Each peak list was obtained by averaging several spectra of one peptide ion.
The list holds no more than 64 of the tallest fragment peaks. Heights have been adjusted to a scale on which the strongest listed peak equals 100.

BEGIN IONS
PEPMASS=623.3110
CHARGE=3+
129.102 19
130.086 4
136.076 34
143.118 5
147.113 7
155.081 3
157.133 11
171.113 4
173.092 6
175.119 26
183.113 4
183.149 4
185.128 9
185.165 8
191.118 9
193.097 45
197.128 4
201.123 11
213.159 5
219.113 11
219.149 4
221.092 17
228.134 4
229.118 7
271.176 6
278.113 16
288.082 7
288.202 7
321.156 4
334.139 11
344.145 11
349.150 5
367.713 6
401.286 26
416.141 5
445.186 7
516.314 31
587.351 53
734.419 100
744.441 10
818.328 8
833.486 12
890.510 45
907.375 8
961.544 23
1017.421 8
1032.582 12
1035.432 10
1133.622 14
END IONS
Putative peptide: GYGAGN(+0.98)DVTAAGVFADLLR
Estimated confidence: 99%
Theoretical neutral mass: 1866.9112 Da; Share of listed intensity explained: 84%; Protein: Bifunctional aspartokinase/homoserine dehydrogenase 1 (thrA, P00561); Position in protein: 794-812; Species: Escherichia coli; Residues the ladder does not order: G1-Y2, G5-V8
Peak labels:
136.076 Imm-Y
155.081 TA-H2O internal
173.092 TA internal
175.119 y(1)
183.113 VT-H2O internal
191.118 FA-CO internal
193.097 a(2)
201.123 VT internal
219.113 FA internal
221.092 b(2)
228.134 AGV internal
229.118 DL internal
271.176 y(2)-NH3
278.113 b(3)
288.082 GN(+0.98)D internal
288.202 y(2)
321.156 a(4)
334.139 FAD internal
349.150 b(4)
367.713 y(6)++
401.286 y(3)
516.314 y(4)
587.351 y(5)
734.419 y(6)
818.328 b(9)-H2O
833.486 y(7)
890.510 y(8)
907.375 b(10)
961.544 y(9)
1017.421 b(12)-H2O
1032.582 y(10)
1035.432 b(12)
1133.622 y(11)

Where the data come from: Material from Escherichia coli was analysed. The peptide ions were fragmented by HCD.